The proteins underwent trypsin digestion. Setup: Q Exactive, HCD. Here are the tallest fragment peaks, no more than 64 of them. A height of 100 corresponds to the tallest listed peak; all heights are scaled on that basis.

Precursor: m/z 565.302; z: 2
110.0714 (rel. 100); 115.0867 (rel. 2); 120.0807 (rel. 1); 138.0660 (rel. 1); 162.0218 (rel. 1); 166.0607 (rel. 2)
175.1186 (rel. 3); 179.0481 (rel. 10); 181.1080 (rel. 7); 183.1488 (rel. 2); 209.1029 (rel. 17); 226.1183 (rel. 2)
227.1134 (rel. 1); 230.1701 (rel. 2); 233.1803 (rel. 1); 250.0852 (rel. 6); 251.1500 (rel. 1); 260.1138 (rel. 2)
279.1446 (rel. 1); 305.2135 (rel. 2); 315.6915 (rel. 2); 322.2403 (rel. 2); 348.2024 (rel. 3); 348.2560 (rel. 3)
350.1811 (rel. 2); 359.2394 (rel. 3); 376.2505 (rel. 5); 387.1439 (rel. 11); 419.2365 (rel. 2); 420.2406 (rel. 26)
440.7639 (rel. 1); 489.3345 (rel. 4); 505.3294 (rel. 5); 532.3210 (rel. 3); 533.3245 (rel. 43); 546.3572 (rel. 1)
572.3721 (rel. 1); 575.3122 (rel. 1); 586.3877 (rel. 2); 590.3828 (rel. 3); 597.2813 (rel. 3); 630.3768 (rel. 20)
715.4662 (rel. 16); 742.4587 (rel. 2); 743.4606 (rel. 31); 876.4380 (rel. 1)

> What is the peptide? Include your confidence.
{"(tmtpro)-DLPIHAC(cam)": "98%"}

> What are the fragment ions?
110.0714	imm H
533.3245	b2
743.4606	b4
420.2406	b1
630.3768	b3
209.1029	internal HA
715.4662	a4
387.1439	y3
179.0481	y1
181.1080	internal HA-CO
250.0852	y2
505.3294	a2
597.2813	y5
348.2024	internal PIH
305.2135	intact tag
419.2365	internal PIHA
251.1500	internal IH
440.7639	b5^2

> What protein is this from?
Regulator of nonsense transcripts 1 (UPF1, Q92900), residues 117 to 123.

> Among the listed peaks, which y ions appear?
y1, y2, y3 and y5.

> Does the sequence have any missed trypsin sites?
Zero.

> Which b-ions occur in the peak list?
b1, b2, b3, b4 and b5.